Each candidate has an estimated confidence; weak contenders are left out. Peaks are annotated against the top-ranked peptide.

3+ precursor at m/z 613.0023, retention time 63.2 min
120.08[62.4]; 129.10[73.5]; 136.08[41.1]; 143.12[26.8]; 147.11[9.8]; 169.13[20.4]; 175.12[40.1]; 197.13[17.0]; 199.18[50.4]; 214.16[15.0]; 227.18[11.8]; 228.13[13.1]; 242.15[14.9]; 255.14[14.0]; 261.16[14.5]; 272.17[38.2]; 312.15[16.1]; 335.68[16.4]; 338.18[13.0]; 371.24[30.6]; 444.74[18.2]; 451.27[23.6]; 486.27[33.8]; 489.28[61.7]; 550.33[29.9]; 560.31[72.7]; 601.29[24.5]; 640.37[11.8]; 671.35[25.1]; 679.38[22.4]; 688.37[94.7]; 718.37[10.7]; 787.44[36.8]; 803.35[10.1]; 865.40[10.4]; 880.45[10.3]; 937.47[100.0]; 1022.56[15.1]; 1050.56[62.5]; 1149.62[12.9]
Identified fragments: [(175.12, "y1"), (338.18, "y2"), (688.37, "y5"), (787.44, "y6"), (227.18, "b2"), (1050.56, "b10"), (1149.62, "b11"), (671.35, "y5-NH3"), (550.33, "b5-H2O"), (199.18, "a2"), (136.08, "Imm-Y")]
First choice: LIPMLNPDGVVRGHYR (good)
Formula: C82H133N25O21S
Calculated monoisotopic mass: 1835.9829 Da
Explained intensity: 34%
Cleavages seen: 5 of 15
Protein: Cytosolic carboxypeptidase-like protein 5 (AGBL5, Q8NDL9)
Residues: 288-303
Species: Homo sapiens
Likely interfering peptide: KLPVDSVFNKFEDEDSDDVPR, 4+, precursor 613.55. Ions: y2 272.17, y3 371.24, y4 486.27, y5 601.29, b6 640.37, y7 803.35

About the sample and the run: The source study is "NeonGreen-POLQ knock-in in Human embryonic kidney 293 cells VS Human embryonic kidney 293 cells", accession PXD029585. The sample analysed here came from Homo sapiens. Conditions of this sample: strain: HEK-293T; material: nuclear extract; extract: mNeonGreen-Trap immunoprecipitation. The sample was digested using trypsin. Instrument: Orbitrap Exploris 480, HCD.